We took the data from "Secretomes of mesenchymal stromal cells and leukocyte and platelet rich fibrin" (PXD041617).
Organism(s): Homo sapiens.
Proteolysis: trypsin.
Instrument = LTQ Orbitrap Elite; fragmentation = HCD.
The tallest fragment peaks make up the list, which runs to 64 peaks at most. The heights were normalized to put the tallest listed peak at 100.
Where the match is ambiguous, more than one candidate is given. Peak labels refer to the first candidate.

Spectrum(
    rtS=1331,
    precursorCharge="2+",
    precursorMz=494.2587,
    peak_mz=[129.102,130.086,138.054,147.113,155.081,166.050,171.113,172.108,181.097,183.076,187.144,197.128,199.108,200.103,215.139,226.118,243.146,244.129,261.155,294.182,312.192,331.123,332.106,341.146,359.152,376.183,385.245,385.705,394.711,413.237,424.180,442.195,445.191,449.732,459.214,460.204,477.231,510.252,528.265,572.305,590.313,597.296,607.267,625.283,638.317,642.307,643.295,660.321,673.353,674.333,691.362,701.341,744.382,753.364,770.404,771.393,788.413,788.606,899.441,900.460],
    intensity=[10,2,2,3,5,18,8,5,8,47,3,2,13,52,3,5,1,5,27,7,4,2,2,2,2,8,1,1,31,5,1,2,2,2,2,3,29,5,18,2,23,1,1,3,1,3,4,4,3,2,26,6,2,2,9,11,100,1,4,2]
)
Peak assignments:
- y1-H2O, 129.102
- y1-NH3, 130.086
- y1, 147.113
- int(PT-CO), 171.113
- a2, 172.108
- int(PT-H2O), 181.097
- b2-NH3, 183.076
- int(TI-CO), 187.144
- int(TI-H2O), 197.128
- int(PT), 199.108
- b2, 200.103
- int(TI), 215.139
- int(QP), 226.118
- y2-H2O, 243.146
- y2-NH3, 244.129
- y2, 261.155
- int(PTI-H2O), 294.182
- int(PTI), 312.192
- int(TDN), 331.123
- y3-NH3, 359.152
- y3, 376.183
- y7-H2O²⁺, 385.705
- y7²⁺, 394.711
- int(PTIT), 413.237
- y8-H2O²⁺, 449.732
- y4-NH3, 460.204
- y4, 477.231
- int(PTITD), 528.265
- y5-H2O, 572.305
- y5, 590.313
- int(PTITDN), 642.307
- y6-H2O, 673.353
- y6-NH3, 674.333
- y6, 691.362
- y7-H2O, 770.404
- y7-NH3, 771.393
- y7, 788.413
- y8-NH3, 899.441
Best hit: AQPTITDNK (0.99)
Elemental formula: C41H70N12O16
From protein: Filamin-A (FLNA, P21333)
Organism: Homo sapiens